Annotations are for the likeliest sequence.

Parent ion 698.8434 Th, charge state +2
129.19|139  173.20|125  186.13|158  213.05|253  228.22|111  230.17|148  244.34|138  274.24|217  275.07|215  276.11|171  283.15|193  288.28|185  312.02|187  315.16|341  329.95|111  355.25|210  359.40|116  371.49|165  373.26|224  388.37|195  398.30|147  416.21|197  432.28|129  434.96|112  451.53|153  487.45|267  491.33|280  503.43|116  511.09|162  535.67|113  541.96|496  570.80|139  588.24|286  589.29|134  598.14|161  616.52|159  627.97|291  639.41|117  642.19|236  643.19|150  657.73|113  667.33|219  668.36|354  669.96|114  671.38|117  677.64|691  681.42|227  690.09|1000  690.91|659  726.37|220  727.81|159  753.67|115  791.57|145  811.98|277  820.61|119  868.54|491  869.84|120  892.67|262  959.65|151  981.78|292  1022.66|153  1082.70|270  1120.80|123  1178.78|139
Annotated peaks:
b2: 186.13
y2: 288.28
b3: 315.16
y3: 359.40
a4: 388.37
b4-18: 398.30
b4: 416.21
y7^2+: 434.96
y4: 487.45
y8^2+: 491.33
y9^2+: 541.96
y5: 616.52
y11^2+: 642.19
precursor-18^2+: 690.09
y6: 753.67
y7: 868.54
y8: 981.78
y9: 1082.70
Candidates:
1) [+43.0058]-AAETIDHEQALR, probability 0.85
2) another sequence or form, probability 0.15
Modifications: carbamylation on the N-terminus
Chemical formula: C57H93N19O22
Mass error: -1.4 ppm
Share of listed intensity explained: 36%
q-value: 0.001
Protein match: Signal recognition particle protein (ffh, A0AAX3WKD7)
Taxon: Methylorubrum extorquens

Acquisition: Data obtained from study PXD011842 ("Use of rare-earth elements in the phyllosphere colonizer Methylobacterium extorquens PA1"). This one is from Methylorubrum extorquens PA1. The sample: strain: PA1; material: bacterial cells. Protein cleavage by trypsin. Fragmentation: HCD; instrument: Orbitrap Fusion. Fragments were measured at unit resolution, so match them within 0.5 m/z.